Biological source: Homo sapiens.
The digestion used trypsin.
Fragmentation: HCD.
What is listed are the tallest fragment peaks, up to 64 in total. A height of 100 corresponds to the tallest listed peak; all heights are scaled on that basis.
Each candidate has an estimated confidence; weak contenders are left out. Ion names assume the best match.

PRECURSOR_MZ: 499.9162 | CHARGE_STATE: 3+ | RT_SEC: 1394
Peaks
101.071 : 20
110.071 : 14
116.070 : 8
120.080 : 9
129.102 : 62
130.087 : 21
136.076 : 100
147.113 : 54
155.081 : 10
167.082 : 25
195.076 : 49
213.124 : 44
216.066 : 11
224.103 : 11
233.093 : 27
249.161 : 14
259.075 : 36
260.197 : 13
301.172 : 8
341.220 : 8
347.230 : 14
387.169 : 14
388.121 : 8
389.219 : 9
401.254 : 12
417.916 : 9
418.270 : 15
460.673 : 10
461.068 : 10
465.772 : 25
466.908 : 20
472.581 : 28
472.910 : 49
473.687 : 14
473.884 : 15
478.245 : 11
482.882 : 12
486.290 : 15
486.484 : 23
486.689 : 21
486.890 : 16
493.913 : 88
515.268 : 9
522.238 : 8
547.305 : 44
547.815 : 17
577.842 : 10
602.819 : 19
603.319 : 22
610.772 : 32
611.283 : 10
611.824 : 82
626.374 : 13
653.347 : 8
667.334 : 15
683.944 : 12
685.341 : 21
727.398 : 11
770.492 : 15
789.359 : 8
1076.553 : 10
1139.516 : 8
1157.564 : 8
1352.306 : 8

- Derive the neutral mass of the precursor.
  The value is 1496.727 Da, the product of (m/z − 1.00728) and 3.

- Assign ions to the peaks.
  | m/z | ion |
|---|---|
| 147.113 | y1 +K |
| 260.197 | y2 +L |
| 347.230 | y3 +S |
| 418.270 | y4 +A |
| 401.254 | y7^2+ +RQV |
| 465.772 | y8^2+ +E |
| 547.305 | y9^2+ +Y |
| 611.824 | y10^2+ +E |
| 685.341 | y11^2+ +M[+15.9949] |
| 129.102 | y1-H2O |
| 130.087 | y1-NH3 |
| 602.819 | y10-H2O^2+ |
| 603.319 | y10-NH3^2+ |
| 653.347 | y11-CH4SO^2+ |
| 259.075 | b2-NH3 |
| 388.121 | b3-NH3 |
| 610.772 | b10-H2O^2+ |
| 101.071 | a1 |
| 493.913 | p-H2O^3+ |
| 136.076 | immonium Y |

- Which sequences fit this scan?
  QM[+15.9949]EYERQVASLK (0.99)

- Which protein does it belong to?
  ATP-binding cassette sub-family F member 1 (ABCF1, Q8NE71), residues 264 to 275.